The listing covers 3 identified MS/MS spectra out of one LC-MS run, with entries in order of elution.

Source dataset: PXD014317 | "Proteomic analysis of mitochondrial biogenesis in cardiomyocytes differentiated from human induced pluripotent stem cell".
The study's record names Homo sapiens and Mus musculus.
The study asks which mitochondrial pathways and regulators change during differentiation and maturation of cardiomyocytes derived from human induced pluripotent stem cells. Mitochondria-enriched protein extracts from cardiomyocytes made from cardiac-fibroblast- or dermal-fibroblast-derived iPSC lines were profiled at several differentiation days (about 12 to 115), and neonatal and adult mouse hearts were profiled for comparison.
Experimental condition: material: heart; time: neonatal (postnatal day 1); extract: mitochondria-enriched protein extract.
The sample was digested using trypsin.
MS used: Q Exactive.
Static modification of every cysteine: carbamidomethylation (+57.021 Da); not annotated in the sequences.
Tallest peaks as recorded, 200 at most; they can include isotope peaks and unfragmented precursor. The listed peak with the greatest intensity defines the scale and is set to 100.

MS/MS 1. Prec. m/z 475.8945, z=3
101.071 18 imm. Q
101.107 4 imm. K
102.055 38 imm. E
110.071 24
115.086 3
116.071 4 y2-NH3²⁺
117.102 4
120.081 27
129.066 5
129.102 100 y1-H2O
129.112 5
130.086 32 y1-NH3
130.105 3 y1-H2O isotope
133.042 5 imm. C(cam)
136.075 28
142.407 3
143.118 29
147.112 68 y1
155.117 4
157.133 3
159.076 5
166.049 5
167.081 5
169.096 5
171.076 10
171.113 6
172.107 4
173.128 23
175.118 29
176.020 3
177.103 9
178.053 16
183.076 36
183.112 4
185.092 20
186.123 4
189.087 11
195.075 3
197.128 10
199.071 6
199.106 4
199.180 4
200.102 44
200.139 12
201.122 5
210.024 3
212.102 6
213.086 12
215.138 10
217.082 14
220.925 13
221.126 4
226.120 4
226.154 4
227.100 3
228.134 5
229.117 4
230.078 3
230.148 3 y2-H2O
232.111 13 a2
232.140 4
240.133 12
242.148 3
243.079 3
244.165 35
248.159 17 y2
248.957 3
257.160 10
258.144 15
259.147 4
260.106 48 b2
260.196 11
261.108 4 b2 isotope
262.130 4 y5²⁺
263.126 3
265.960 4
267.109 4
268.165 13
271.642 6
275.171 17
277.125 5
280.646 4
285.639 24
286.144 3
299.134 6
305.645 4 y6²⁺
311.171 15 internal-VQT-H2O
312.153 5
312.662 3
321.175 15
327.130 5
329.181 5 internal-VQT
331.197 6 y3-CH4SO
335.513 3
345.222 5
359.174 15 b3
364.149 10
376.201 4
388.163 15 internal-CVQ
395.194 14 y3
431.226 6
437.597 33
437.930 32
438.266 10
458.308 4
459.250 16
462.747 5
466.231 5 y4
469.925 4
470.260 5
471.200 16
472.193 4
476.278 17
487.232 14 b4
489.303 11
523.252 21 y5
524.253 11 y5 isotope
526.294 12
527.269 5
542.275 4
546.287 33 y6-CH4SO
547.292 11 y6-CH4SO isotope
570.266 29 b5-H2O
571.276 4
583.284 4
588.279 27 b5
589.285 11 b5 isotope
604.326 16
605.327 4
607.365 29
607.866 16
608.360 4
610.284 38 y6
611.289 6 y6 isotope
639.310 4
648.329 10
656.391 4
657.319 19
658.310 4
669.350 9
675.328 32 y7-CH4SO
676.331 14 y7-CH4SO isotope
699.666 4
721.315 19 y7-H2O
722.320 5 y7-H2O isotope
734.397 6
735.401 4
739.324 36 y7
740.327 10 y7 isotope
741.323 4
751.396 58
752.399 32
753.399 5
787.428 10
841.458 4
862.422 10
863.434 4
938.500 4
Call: VCVQTVESGAM[Oxidation]TK
Estimated confidence: confident
Alternative assignments: none close
Calculated monoisotopic mass: 1424.6640 Da; Error: -1.6 ppm; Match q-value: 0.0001; From protein: Isocitrate dehydrogenase [NADP], mitochondrial (Idh2, P54071)

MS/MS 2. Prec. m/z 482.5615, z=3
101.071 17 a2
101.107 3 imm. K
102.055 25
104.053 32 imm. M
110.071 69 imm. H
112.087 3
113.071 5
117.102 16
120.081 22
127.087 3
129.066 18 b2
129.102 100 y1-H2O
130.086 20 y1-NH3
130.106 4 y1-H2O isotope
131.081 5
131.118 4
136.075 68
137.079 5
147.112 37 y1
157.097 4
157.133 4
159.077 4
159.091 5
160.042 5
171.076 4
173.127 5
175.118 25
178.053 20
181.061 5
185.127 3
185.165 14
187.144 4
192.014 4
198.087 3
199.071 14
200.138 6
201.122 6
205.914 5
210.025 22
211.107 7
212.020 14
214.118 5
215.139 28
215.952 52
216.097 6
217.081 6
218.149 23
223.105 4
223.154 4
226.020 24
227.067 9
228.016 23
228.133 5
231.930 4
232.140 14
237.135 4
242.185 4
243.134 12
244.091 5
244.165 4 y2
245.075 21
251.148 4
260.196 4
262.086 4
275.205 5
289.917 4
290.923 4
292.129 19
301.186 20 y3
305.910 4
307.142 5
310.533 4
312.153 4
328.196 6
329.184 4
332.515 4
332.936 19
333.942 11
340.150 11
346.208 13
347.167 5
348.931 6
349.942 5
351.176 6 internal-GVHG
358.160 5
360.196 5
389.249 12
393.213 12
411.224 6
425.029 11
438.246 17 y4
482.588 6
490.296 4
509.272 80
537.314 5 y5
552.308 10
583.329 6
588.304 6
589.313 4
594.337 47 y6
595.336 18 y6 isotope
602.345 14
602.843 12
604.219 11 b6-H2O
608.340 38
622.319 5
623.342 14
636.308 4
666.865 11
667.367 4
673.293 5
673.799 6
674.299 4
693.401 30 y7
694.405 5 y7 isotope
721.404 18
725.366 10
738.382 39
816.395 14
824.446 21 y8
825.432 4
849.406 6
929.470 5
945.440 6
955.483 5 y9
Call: AGTNM[Oxidation]MMVGVHGPK
Estimated confidence: probable
Alternative assignments: AGTNMM[Oxidation]MVGVHGPK (unlikely)
Calculated monoisotopic mass: 1444.6625 Da; Error: +0.1 ppm; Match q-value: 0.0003

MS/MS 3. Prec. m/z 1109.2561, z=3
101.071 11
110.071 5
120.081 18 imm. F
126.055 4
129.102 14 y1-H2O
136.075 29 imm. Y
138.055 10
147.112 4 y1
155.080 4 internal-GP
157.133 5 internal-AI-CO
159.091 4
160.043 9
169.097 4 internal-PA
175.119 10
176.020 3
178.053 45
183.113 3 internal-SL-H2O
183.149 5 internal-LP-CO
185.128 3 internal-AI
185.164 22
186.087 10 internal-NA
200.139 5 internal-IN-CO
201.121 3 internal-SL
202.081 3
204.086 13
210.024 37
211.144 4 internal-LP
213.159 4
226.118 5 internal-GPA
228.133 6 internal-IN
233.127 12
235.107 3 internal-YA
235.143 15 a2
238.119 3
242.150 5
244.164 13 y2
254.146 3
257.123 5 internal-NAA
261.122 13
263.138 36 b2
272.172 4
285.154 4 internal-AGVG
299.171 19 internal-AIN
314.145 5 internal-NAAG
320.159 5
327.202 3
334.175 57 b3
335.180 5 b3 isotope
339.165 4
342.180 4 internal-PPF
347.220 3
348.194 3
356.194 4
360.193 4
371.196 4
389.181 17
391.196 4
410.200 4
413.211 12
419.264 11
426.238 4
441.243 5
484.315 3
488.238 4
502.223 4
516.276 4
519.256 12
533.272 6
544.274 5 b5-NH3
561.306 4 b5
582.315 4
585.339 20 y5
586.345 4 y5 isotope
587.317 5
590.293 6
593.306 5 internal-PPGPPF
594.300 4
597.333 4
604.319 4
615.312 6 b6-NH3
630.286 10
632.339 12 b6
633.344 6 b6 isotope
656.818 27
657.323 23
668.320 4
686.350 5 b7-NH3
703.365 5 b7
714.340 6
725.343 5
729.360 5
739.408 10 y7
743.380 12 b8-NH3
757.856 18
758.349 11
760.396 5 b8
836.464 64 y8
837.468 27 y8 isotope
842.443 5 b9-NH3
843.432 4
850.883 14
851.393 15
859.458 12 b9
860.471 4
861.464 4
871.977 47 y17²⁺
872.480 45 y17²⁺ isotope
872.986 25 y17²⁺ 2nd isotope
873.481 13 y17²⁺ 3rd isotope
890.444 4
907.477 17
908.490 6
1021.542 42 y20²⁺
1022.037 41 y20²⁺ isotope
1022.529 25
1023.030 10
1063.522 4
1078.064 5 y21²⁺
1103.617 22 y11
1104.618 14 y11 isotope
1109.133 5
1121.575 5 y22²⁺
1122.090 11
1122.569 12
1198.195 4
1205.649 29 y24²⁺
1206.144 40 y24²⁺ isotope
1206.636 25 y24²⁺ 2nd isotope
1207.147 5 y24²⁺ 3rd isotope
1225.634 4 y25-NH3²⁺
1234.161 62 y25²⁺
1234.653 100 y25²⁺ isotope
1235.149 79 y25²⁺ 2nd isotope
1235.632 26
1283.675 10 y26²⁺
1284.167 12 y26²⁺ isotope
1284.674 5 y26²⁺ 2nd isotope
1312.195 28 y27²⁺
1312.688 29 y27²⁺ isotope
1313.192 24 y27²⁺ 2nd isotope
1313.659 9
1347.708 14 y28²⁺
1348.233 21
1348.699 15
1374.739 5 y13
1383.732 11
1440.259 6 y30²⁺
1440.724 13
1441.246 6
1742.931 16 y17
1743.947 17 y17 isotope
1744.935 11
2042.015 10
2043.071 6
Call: VYAINAAGVGPASLPSDPVTARDPVAPPGPPFPK
Estimated confidence: confident
Alternative assignments: none close
Calculated monoisotopic mass: 3324.7507 Da; Error: -1.3 ppm; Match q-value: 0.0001; From protein: Titin (Ttn, A2ASS6)